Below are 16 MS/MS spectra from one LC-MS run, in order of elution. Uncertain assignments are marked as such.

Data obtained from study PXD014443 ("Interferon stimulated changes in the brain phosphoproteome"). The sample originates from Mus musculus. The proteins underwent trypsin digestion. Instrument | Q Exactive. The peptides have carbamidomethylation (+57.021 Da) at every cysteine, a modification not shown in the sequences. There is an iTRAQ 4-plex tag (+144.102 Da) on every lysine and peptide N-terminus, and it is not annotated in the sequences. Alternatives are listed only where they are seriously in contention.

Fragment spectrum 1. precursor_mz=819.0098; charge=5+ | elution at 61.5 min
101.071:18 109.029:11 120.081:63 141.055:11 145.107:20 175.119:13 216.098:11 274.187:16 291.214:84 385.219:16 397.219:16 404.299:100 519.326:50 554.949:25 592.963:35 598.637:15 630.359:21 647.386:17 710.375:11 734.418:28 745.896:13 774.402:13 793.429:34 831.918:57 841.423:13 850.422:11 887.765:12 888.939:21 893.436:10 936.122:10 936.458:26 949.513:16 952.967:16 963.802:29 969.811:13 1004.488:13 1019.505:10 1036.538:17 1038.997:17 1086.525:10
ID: SSSKDSRPSQAAGDNQGDEAKEQTFSGGTSQDIK isolated at M+1 [95%]
Modified residues: only the fixed ones; Order not shown by the fragments: S1-D5, S6-A11, G17-D18, E19-K21, G27-T29
Ions assigned: imm(Q) (101.071), imm(F) (120.081), internal SQ (216.098), y1-NH3 (274.187), y1 (291.214), b5(2+) (397.219), y2 (404.299), y3 (519.326), b14(3+) (554.949), b15(3+) (592.963), y4-NH3 (630.359), y4 (647.386), b11(2+) (710.375), y5 (734.418), b12(2+) (745.896), b13(2+) (774.402), b5 (793.429), b14(2+) (831.918), b21(3+) (850.422), b15(2+) (888.939), b22(3+) (893.436), b23(3+) (936.122), b23(3+) isotope (936.458), y8 (949.513), b16(2+) (952.967), b24(3+) (969.811), y9-NH3 (1019.505), y9 (1036.538), b18(2+) (1038.997)

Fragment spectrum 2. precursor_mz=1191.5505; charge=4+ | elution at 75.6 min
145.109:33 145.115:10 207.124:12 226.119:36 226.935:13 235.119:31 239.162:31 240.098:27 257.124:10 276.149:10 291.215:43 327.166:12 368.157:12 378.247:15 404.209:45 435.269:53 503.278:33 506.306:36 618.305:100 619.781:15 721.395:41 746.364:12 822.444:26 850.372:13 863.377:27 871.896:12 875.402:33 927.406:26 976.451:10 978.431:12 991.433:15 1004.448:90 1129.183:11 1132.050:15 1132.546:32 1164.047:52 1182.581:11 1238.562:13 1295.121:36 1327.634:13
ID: MQVDQEEPHTEEQQQQPQTPAENKAESEEM(+15.99)ETSQAGSK isolated at M+1 [75%] / MQVDQEEPHTEEQQQQPQ(+0.98)TPAENKAESEEM(+15.99)ETSQAGSK [5%]
Deamidation and a 13C precursor both add about 1 Da.
Ions assigned for the first candidate: intact tag (145.109), internal PH-CO (207.124), internal QP (226.119), internal PH (235.119), internal QQ (257.124), b1 (276.149), y1 (291.215), internal PQT (327.166), internal HTE (368.157), y2 (378.247), b2 (404.209), y3 (435.269), b3 (503.278), y4 (506.306), b4 (618.305), b9(2+) (619.781), y6 (721.395), b5 (746.364), y7 (822.444), b13(2+) (863.377), b6 (875.402), b14(2+) (927.406), a7 (976.451), b15(2+) (991.433), b7 (1004.448), y19-CH4SO(2+) (1132.050), y19-CH4SO(2+) isotope (1132.546), y19(2+) (1164.047), b9 (1238.562)

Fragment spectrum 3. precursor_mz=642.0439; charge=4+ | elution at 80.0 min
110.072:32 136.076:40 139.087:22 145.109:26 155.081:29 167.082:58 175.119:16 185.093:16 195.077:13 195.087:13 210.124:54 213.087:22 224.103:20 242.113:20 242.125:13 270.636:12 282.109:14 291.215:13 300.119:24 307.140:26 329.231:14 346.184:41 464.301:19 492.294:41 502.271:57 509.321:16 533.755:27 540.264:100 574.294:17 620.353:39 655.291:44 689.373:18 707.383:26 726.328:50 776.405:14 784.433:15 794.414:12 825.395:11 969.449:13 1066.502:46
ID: IAYQSSASPPDSAPGS(+79.97)VAN(+0.98)GHGGGR [90%]
Modified residues: phosphorylation on S16 and deamidation on N19; Order not shown by the fragments: I1-A2, A7-S16
Ions assigned: imm(H) (110.072), imm(Y) (136.076), intact tag (145.109), internal PG (155.081), internal SP-H2O (167.082), y1 (175.119), internal SP (185.093), internal GH (195.087), internal PD (213.087), y5(2+) (242.125), y6(2+) (270.636), internal PDS-H2O (282.109), internal PDS (300.119), b2 (329.231), y4 (346.184), a3 (464.301), b3 (492.294), y6 (540.264), b4 (620.353), y7 (655.291), b5-H2O (689.373), b5 (707.383), y8 (726.328), b6-H2O (776.405), b6 (794.414), y9 (825.395)

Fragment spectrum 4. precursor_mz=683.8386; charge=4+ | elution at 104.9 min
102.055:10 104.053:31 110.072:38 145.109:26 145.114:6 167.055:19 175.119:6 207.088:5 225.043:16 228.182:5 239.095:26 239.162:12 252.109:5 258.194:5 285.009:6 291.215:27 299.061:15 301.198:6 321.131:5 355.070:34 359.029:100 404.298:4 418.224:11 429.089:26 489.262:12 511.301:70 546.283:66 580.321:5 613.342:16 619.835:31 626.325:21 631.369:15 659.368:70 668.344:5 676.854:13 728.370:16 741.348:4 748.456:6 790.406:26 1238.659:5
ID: LCAGIMIT(+79.97)ASHNPKQDN(+0.98)GYK isolated at M+1 [90%]
Modified residues: phosphorylation on T8 and deamidation on N17; Order not shown by the fragments: I7-H11, P13-Q15, G18-Y19
Ions assigned: imm(M) (104.053), imm(H) (110.072), intact tag (145.109), internal HN (252.109), b1 (258.194), y1 (291.215), b2 (418.224), b3 (489.262), y3 (511.301), b4 (546.283), internal PKQD (613.342), y8(2+) (619.835), y4 (626.325), a5 (631.369), b5 (659.368), y9-NH3(2+) (668.344), y9(2+) (676.854), internal PKQDN(+0.98) (728.370), y5 (741.348), b6 (790.406), y8 (1238.659)

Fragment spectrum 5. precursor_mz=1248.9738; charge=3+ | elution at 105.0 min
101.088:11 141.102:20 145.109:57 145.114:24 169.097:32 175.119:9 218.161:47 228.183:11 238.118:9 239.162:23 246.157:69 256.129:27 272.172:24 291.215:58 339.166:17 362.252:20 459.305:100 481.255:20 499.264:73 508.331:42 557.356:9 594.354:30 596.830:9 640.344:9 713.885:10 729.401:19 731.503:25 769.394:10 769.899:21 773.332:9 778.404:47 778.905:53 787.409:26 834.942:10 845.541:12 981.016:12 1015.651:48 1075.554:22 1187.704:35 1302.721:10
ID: TPSS(+79.97)PSKSPASFEIPASTTEADGDGLNKPAK isolated at M+1 [60%] / TPSSPSKS(+79.97)PASFEIPASTTEADGDGLNKPAK isolated at M+1 [10%] / TPS(+79.97)SPSKSPASFEIPASTTEADGDGLNKPAK isolated at M+1 [10%] / TPSSPS(+79.97)KSPASFEIPASTTEADGDGLNKPAK isolated at M+1 [5%]
Too few site-determining ions to place the modification firmly.
Ions assigned for the first candidate: internal PA-CO (141.102), intact tag (145.109), internal PA (169.097), a1 (218.161), internal SPA-H2O (238.118), b1 (246.157), internal SPA (256.129), y1 (291.215), y2 (362.252), y3 (459.305), b4-H3PO4 (499.264), y7(2+) (508.331), internal GLNK (557.356), y9(2+) (594.354), y4 (731.503), b13-H3PO4(2+) (787.409), y5 (845.541), y7 (1015.651), y9 (1187.704), y10 (1302.721)

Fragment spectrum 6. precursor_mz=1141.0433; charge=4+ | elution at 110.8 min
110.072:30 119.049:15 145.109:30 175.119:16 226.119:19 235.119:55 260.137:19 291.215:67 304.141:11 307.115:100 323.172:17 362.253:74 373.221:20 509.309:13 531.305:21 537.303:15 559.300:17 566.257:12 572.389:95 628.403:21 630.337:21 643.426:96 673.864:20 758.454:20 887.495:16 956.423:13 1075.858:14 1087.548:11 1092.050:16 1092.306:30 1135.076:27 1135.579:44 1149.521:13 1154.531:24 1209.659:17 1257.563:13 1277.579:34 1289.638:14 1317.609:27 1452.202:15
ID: DLWAS(+79.97)KSDNEETLGRPAQPPNAGESPHS(+79.97)PGVEDAPIAK isolated at M+1 [25%] / DLWASKS(+79.97)DNEETLGRPAQPPNAGESPHS(+79.97)PGVEDAPIAK isolated at M+1 [25%] / DLWASKSDNEETLGRPAQPPNAGES(+79.97)PHS(+79.97)PGVEDAPIAK isolated at M+1 [15%] / DLWASKSDNEET(+79.97)LGRPAQPPNAGESPHS(+79.97)PGVEDAPIAK isolated at M+1 [10%]
Too few site-determining ions to place the modification firmly.
Ions assigned for the first candidate: imm(H) (110.072), intact tag (145.109), internal QP (226.119), internal PH (235.119), b1 (260.137), y1 (291.215), internal QPP (323.172), y2 (362.253), b2 (373.221), a3 (531.305), b3 (559.300), internal PPNAGE (566.257), y4 (572.389), b4 (630.337), y5 (643.426), y12-H3PO4(2+) (673.864), y6 (758.454), y7 (887.495), b18-H3PO4(2+) (1135.076), b18-H3PO4(2+) isotope (1135.579), y11-H3PO4 (1209.659), y11-H2O (1289.638)

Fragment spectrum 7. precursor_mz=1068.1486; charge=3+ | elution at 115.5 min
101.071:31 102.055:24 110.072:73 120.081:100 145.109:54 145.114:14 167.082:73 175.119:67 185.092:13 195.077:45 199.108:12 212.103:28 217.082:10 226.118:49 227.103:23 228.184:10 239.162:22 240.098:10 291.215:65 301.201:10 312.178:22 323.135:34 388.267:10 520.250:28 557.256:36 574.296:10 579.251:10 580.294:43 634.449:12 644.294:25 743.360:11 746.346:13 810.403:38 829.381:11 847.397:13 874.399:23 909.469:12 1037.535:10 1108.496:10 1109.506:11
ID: SGSSGPETFNVGSMPS(+79.97)PQQQVMVGQM(+15.99)HR isolated at M+2 [65%] / SGSSGPETFNVGS(+79.97)MPSPQQQVMVGQM(+15.99)HR isolated at M+2 [20%]
Too few site-determining ions to place the modification firmly.
Ions assigned for the first candidate: imm(Q) (101.071), imm(E) (102.055), imm(H) (110.072), imm(F) (120.081), intact tag (145.109), y1 (175.119), y2 (312.178), b5 (520.250), y5-CH4SO (580.294), y5 (644.294), y6 (743.360), b7 (746.346), y7-CH4SO (810.403), b8-H2O (829.381), b8 (847.397), y7 (874.399), y8-CH4SO (909.469), y9-CH4SO (1037.535), b10 (1108.496), b10 isotope (1109.506)

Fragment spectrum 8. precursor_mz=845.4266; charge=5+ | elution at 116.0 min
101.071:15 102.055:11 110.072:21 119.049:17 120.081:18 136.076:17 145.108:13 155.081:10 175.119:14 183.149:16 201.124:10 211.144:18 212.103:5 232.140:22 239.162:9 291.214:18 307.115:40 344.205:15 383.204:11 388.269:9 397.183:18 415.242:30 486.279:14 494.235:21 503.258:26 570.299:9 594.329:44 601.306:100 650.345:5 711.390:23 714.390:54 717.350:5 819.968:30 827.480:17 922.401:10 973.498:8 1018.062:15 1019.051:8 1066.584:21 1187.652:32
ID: GAAAADLLSSS(+79.97)PESQHGGTQPPGGGQPLLQPTKVDAAEGR isolated at M+2 [50%] / GAAAADLLSS(+79.97)SPESQHGGTQPPGGGQPLLQPTKVDAAEGR isolated at M+2 [15%] / GAAAADLLSSSPES(+79.97)QHGGTQPPGGGQPLLQPTKVDAAEGR isolated at M+2 [10%] / GAAAADLLS(+79.97)SSPESQHGGTQPPGGGQPLLQPTKVDAAEGR isolated at M+2 [10%]
Too few site-determining ions to place the modification firmly.
Ions assigned for the first candidate: imm(Q) (101.071), imm(E) (102.055), imm(H) (110.072), intact tag (145.108), internal PG (155.081), y1 (175.119), internal PL-CO (183.149), internal LS (201.124), internal PL (211.144), internal PGG (212.103), y2 (232.140), b3 (344.205), internal PGGGQ (397.183), b4 (415.242), b5 (486.279), internal PPGGGQ (494.235), y5 (503.258), y10(2+) (594.329), b6 (601.306), y20(3+) (711.390), b7 (714.390), y7 (717.350), y14(2+) (819.968), b8 (827.480), b18-NH3(2+) (922.401), y19(2+) (1018.062), y20(2+) (1066.584), y10 (1187.652)

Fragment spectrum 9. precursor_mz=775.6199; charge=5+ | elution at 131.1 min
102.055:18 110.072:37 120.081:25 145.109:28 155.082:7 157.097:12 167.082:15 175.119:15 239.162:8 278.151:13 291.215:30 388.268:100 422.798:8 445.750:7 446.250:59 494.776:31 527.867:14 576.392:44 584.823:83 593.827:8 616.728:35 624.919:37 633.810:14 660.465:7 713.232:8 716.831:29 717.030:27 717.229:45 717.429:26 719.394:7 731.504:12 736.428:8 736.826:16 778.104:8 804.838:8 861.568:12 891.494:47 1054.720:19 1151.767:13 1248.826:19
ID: AYGNKS(+79.97)PPT(+79.97)PTALLS(+79.97)PTKEPPPLLAKPK [50%] / AYGNKS(+79.97)PPTPT(+79.97)ALLS(+79.97)PTKEPPPLLAKPK [10%] / AYGNKS(+79.97)PPTPTALLS(+79.97)PT(+79.97)KEPPPLLAKPK [10%] / AYGNKS(+79.97)PPT(+79.97)PTALLSPT(+79.97)KEPPPLLAKPK [10%]
Too few site-determining ions to place the modification firmly.
Ions assigned for the first candidate: imm(E) (102.055), intact tag (145.109), y1 (291.215), y2 (388.268), y5(2+) (422.798), b6-H3PO4(2+) (446.250), b7-H3PO4(2+) (494.776), y7(2+) (527.867), y8(2+) (576.392), y13(3+) (616.728), y9(2+) (624.919), b9-H3PO4(2+) (633.810), y3 (660.465), y4 (731.504), b6-H3PO4 (891.494), y7 (1054.720), y8 (1151.767), y9 (1248.826)

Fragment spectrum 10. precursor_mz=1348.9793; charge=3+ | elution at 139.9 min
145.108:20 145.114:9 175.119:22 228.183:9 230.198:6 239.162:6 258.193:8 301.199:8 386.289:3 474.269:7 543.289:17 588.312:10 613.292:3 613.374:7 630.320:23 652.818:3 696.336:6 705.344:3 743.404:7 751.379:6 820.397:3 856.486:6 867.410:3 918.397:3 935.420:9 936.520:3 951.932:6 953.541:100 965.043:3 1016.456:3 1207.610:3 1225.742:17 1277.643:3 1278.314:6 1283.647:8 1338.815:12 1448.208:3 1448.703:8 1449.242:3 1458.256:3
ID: ISENYS(+79.97)DKS(+79.97)DVENADESSSSILKPLISPAAER isolated at M+1 [20%] / ISENYS(+79.97)DKSDVENADESSS(+79.97)SILKPLISPAAER isolated at M+1 [20%] / ISENYS(+79.97)DKSDVENADESS(+79.97)SSILKPLISPAAER isolated at M+1 [20%] / ISENYS(+79.97)DKSDVENADES(+79.97)SSSILKPLISPAAER isolated at M+1 [15%]
Too few site-determining ions to place the modification firmly.
Ions assigned for the first candidate: intact tag (145.108), y1 (175.119), a1 (230.198), b1 (258.193), internal LK (386.289), b3 (474.269), y5 (543.289), b4 (588.312), y6-NH3 (613.292), y10(2+) (613.374), y6 (630.320), y7 (743.404), b5 (751.379), b6-H3PO4 (820.397), y8 (856.486), b7-H3PO4 (935.420), y9-NH3 (936.520), y9 (953.541), y17(2+) (965.043), b8-H3PO4 (1207.610), y10 (1225.742), y11 (1338.815)

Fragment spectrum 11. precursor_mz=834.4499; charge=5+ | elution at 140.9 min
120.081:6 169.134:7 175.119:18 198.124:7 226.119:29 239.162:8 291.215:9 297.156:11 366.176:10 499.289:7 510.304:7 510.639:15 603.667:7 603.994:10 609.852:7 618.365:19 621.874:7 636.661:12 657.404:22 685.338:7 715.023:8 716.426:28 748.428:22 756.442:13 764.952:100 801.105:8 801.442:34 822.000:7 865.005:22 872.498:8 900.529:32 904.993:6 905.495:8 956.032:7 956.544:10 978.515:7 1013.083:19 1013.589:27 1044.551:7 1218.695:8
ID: ELAGAKVERPSS(+79.97)PFSM(+15.99)APQASLPPVPPRLDLLQQR isolated at M+1 [75%] / ELAGAKVERPS(+79.97)SPFSM(+15.99)APQASLPPVPPRLDLLQQR isolated at M+1 [10%]
Too few site-determining ions to place the modification firmly.
Ions assigned for the first candidate: imm(F) (120.081), y1 (175.119), internal PQ-CO (198.124), internal PQ (226.119), internal APQ (297.156), y13(3+) (510.304), y13(3+) isotope (510.639), y10-NH3(2+) (609.852), y10(2+) (618.365), b9(2+) (621.874), y5 (657.404), b17(3+) (715.023), y12(2+) (716.426), y13-NH3(2+) (756.442), y13(2+) (764.952), y15(2+) (865.005), y16(2+) (900.529), y18(2+) (1013.083), y18(2+) isotope (1013.589), y10-NH3 (1218.695)

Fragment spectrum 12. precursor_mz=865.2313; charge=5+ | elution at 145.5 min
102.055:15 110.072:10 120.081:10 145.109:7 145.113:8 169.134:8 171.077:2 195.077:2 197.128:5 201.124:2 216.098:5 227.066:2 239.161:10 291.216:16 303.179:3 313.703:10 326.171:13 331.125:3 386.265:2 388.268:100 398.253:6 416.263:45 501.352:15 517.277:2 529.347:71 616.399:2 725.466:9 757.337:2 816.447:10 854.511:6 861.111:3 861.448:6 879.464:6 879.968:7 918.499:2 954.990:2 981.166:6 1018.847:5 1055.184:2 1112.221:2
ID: ASLLPVETSQDLEDKMEGSFGS(+79.97)PSKQESSENLPK isolated at M+1 [75%] / ASLLPVETS(+79.97)QDLEDKMEGSFGSPSKQESSENLPK isolated at M+1 [5%]
Too few site-determining ions to place the modification firmly.
Ions assigned for the first candidate: imm(E) (102.055), imm(F) (120.081), intact tag (145.109), internal PV-CO (169.134), internal PV (197.128), internal SL (201.124), internal SQ (216.098), y1 (291.216), b2 (303.179), internal PVE (326.171), internal SQD (331.125), y2 (388.268), b3-H2O (398.253), b3 (416.263), y3 (501.352), internal EDK (517.277), b4 (529.347), b6 (725.466), y12(2+) (816.447), b7 (854.511), y14-H3PO4(2+) (879.464), y14-H3PO4(2+) isotope (879.968), y7 (918.499)

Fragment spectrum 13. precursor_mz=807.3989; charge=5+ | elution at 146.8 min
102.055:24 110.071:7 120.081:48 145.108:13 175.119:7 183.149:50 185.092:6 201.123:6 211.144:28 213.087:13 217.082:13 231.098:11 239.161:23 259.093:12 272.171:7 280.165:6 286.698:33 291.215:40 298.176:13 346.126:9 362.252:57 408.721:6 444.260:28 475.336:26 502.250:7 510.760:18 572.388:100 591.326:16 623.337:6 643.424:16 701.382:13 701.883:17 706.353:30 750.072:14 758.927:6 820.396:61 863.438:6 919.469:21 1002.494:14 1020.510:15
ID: VAEFN(+0.98)NVTPLSEEEVT(+79.97)SVKDMSPSAETEAPLAK [85%]
Modified residues: deamidation on N5 and phosphorylation on T16; Order not shown by the fragments: V1-E3, P9-E28
Ions assigned: imm(E) (102.055), imm(F) (120.081), intact tag (145.108), internal PL-CO (183.149), internal SP (185.092), internal VT (201.123), internal PL (211.144), internal ET-H2O (213.087), internal SE (217.082), internal ET (231.098), internal EE (259.093), internal VTP-H2O (280.165), y4(2+) (286.698), y1 (291.215), internal VTP (298.176), internal SEE (346.126), y2 (362.252), b3 (444.260), y3 (475.336), y4 (572.388), b4 (591.326), y5 (643.424), b5 (706.353), b6 (820.396), b7 (919.469), b8-H2O (1002.494), b8 (1020.510)

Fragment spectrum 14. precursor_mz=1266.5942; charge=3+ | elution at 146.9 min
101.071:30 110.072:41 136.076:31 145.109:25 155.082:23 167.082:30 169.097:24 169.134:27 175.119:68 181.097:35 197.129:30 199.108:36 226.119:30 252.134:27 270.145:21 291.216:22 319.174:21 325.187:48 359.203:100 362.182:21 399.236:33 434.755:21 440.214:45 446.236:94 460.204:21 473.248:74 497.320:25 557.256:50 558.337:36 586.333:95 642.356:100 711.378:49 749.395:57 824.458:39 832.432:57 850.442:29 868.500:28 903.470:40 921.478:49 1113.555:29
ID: SSPGLYTAPVQDSLQPTAVS(+79.97)PTYSSDIS(+79.97)PVSPSR isolated at M+2 [45%] / SSPGLYTAPVQDS(+79.97)LQPTAVSPTYSSDIS(+79.97)PVSPSR isolated at M+2 [25%] / SSPGLYTAPVQDSLQPTAVSPT(+79.97)YSSDIS(+79.97)PVSPSR isolated at M+2 [10%] / SSPGLYTAPVQDSLQPT(+79.97)AVSPTYSSDIS(+79.97)PVSPSR isolated at M+2 [5%]
Too few site-determining ions to place the modification firmly.
Ions assigned for the first candidate: imm(Q) (101.071), imm(Y) (136.076), intact tag (145.109), internal PG (155.082), internal AP (169.097), internal PV-CO (169.134), y1 (175.119), internal PT-H2O (181.097), internal PV (197.129), internal PT (199.108), internal QP (226.119), internal TAP-H2O (252.134), internal TAP (270.145), b2 (319.174), internal PVQ (325.187), y3 (359.203), internal PVQD (440.214), y4 (446.236), b4 (473.248), a5 (558.337), b5 (586.333), y6 (642.356), y7-H3PO4 (711.378), b6 (749.395), y8-H3PO4 (824.458), b7-H2O (832.432), b7 (850.442), b8-H2O (903.470), b8 (921.478), y11-H3PO4 (1113.555)

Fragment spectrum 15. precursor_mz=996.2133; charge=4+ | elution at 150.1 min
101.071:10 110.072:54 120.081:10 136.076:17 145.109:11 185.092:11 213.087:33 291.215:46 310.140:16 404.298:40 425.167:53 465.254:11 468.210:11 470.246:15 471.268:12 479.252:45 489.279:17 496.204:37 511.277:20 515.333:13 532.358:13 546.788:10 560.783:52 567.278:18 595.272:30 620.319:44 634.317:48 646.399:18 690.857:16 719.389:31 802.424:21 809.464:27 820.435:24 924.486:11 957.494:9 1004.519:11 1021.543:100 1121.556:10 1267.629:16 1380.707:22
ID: GTSVMVTHYFLPPDDAVQS(+79.97)DDDSGTVPDYNQLK isolated at M+2 [35%] / GTSVMVTHYFLPPDDAVQSDDDS(+79.97)GTVPDYNQLK isolated at M+2 [35%] / GTSVMVTHYFLPPDDAVQSDDDSGT(+79.97)VPDYNQLK isolated at M+2 [15%]
Too few site-determining ions to place the modification firmly.
Ions assigned for the first candidate: imm(Q) (101.071), imm(H) (110.072), imm(F) (120.081), imm(Y) (136.076), intact tag (145.109), internal PD-CO (185.092), internal PD (213.087), y1 (291.215), internal PPD (310.140), y2 (404.298), internal PPDD (425.167), b8-H2O(2+) (470.246), b4-H2O (471.268), b8(2+) (479.252), b4 (489.279), internal PPDDA (496.204), y7(2+) (511.277), y3-NH3 (515.333), y3 (532.358), b9(2+) (560.783), internal PPDDAV (595.272), b5 (620.319), b10(2+) (634.317), y4 (646.399), b11(2+) (690.857), b6 (719.389), b7-H2O (802.424), y5 (809.464), b7 (820.435), y6 (924.486), b8 (957.494), y7-NH3 (1004.519), y7 (1021.543), b10 (1267.629), b11 (1380.707)

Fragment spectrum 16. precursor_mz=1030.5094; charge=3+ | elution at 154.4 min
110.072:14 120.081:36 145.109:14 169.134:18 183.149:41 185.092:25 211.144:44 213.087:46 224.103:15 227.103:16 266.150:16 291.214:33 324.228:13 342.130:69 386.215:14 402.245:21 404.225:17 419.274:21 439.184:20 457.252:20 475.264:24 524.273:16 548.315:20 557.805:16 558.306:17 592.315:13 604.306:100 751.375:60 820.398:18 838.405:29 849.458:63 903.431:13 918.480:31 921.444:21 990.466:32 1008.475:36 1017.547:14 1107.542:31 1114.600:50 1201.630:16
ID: TASAEFSTSVPDEPLLSPVS(+79.97)PGFEQK isolated at M+1 [99%]
Modified residues: phosphorylation on S20; Order not shown by the fragments: T1-S3, T8-S20, P21-F23
Ions assigned: imm(F) (120.081), intact tag (145.109), internal PL-CO (183.149), internal SP (185.092), internal PL (211.144), internal PD (213.087), internal EP (227.103), y3-NH3(2+) (266.150), y1 (291.214), internal PLL (324.228), internal PDE (342.130), b3-H2O (386.215), y2-NH3 (402.245), b3 (404.225), y2 (419.274), internal PDEP (439.184), b4-H2O (457.252), b4 (475.264), y3 (548.315), y9-H3PO4(2+) (557.805), y9-H3PO4(2+) isotope (558.306), b5 (604.306), b6 (751.375), b7-H2O (820.398), b7 (838.405), y6 (849.458), y7-H3PO4 (918.480), b8-H2O (921.444), b9-H2O (1008.475), y8-H3PO4 (1017.547), b10-H2O (1107.542), y9-H3PO4 (1114.600), y10-H3PO4 (1201.630)